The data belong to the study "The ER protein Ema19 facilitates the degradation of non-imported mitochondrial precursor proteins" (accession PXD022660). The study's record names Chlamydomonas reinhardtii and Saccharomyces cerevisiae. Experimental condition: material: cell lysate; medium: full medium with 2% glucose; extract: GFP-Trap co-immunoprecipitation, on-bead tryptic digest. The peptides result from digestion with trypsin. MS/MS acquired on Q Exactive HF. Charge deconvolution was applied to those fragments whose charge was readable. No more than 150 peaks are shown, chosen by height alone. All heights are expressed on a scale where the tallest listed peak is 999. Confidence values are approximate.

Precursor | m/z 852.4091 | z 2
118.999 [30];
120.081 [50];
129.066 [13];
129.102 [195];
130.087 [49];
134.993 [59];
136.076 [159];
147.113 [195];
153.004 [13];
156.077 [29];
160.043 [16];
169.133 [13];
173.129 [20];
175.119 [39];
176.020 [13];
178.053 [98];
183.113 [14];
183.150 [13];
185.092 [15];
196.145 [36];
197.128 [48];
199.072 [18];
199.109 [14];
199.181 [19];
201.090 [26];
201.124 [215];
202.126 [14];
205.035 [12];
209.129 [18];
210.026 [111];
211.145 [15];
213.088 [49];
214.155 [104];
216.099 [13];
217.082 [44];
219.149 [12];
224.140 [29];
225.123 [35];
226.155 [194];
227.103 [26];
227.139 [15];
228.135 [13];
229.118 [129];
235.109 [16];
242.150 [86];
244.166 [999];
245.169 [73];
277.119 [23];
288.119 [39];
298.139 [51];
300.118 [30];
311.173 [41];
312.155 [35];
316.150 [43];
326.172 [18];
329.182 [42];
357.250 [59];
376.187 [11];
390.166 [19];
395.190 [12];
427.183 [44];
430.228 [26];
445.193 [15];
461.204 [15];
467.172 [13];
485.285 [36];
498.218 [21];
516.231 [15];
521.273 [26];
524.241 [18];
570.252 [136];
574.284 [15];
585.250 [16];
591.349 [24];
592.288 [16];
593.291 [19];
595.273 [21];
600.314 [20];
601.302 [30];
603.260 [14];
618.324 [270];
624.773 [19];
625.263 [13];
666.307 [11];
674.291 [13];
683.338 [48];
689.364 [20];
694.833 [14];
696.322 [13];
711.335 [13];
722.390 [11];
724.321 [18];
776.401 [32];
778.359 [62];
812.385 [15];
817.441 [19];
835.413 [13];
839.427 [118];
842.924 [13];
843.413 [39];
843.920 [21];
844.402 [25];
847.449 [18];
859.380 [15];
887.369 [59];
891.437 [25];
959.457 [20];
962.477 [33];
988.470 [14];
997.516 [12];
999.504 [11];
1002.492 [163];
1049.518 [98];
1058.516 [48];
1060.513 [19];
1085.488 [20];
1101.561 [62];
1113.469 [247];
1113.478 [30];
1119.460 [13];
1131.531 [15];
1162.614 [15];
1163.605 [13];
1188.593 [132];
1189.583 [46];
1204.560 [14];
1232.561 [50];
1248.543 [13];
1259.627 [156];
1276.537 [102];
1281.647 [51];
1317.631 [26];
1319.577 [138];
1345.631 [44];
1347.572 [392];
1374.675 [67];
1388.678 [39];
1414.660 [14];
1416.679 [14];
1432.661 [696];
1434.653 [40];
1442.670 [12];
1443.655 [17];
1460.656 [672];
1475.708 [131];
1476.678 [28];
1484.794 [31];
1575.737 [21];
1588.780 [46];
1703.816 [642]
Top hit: QQPHHNNSTDSTLPK
Certainty: 90%
Mods: none
Backbone bonds with an ion: 5 of 14
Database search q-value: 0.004
Order not shown by the fragments: Q2-N6, N7-T12
Annotated peaks:
  244.166 y2
  1432.661 a13
  1460.656 b13
  1703.816 precursor
  1347.572 b12
  129.102 y1-H2O
  147.113 y1
  226.155 y2-H2O
  1319.577 a12
  245.169 y2 iso1
  357.250 y3
  130.087 y1-NH3
  1058.516 y10-H2O
  843.413 precursor-H2O^2
  962.477 y9
  843.920 precursor-H2O^2 iso1
  1575.737 y14
  724.321 b6-H2O
  227.139 y2-NH3
  674.291 b12^2